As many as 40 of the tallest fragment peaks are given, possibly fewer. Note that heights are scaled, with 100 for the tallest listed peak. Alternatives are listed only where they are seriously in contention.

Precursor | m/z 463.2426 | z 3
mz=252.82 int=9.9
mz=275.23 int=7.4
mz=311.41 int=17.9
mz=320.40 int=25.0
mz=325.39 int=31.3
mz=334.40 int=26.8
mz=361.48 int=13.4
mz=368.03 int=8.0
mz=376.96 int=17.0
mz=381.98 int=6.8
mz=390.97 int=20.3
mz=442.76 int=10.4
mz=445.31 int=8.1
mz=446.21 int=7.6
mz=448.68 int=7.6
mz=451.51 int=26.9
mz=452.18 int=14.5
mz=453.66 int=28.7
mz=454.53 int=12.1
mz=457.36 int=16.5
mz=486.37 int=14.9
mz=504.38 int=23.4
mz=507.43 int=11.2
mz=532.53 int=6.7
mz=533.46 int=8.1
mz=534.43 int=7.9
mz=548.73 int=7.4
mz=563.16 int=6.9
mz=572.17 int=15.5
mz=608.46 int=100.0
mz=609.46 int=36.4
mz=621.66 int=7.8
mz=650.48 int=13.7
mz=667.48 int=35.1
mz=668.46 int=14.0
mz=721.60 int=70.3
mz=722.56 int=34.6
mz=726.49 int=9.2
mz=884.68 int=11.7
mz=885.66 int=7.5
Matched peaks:
y4: 507.43
y5: 608.46
y6: 721.60
y6++: 361.48
y7: 884.68
y7++: 442.76
b2: 275.23
b4: 504.38
b4++: 252.82
b5: 667.48
b5++: 334.40
b6++: 390.97
b9++: 572.17
b10++: 621.66
b4-H2O: 486.37
b5-H2O++: 325.39
parent-H2O+++: 457.36
y5 isotope: 609.46
b5 isotope: 668.46
y6 isotope: 722.56
y7 isotope: 885.66
First choice: HHQTYITNFVK
Match confidence: near certain
Other possibilities: none in contention
Theoretical neutral mass: 1386.7044 Da | Explained intensity: 68% | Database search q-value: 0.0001 | Source protein: Superoxide dismutase (SELMODRAFT_231474, D8RG13) | Protein positions: 42-52 | Measured neutral mass: 1386.706 Da | Residues the ladder does not order: Q3-T4, N8-F9

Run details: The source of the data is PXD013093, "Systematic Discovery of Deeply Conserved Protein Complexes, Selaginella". Taxon: Selaginella moellendorffii. Recorded for this sample: run type: fraction series; material: green tissue; extract: native protein extract, size exclusion chromatography; fraction: SEC fraction 26. The peptides come from proteins digested with trypsin. Analysis was carried out on Orbitrap Fusion Lumos. MS2 resolution: low (0.5 m/z tolerance).